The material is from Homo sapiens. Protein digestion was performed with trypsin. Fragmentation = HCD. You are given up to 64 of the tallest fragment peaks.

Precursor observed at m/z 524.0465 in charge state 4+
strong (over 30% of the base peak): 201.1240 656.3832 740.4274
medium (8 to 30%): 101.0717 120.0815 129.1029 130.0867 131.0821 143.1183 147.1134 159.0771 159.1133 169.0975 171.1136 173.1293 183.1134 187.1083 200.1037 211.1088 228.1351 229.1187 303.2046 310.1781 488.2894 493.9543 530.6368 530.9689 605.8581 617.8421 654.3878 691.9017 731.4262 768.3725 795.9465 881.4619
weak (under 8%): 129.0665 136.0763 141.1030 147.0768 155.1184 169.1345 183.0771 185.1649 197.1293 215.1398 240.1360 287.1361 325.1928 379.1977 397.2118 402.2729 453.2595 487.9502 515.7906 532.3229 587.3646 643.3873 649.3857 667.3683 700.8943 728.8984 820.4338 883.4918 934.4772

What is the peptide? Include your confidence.
EVVSAQPATFLARSPHVGVK, probability 99%

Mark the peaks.
* 740.4274 = y14++
* 201.1240 = a2+
* 656.3832 = y12++
* 493.9543 = y14+++
* 101.0717 = immonium Q
* 147.1134 = y1+
* 129.1029 = y1-H2O+
* 691.9017 = y13++
* 229.1187 = b2+
* 159.0771 = int. SA
* 169.0975 = int. PA
* 131.0821 = int. SA-CO
* 605.8581 = y11++
* 120.0815 = immonium F
* 731.4262 = y14-H2O++
* 130.0867 = y1-NH3+
* 187.1083 = int. VS
* 211.1088 = b2-H2O+
* 159.1133 = int. VS-CO
* 200.1037 = int. AQ
* 310.1781 = b3-H2O+
* 795.9465 = y15-NH3++
* 303.2046 = y3+
* 532.3229 = y10++
* 141.1030 = int. PA-CO
* 402.2729 = y4+
* 883.4918 = y17++
* 397.2118 = b4-H2O+
* 287.1361 = int. SAQ

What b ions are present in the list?
b2.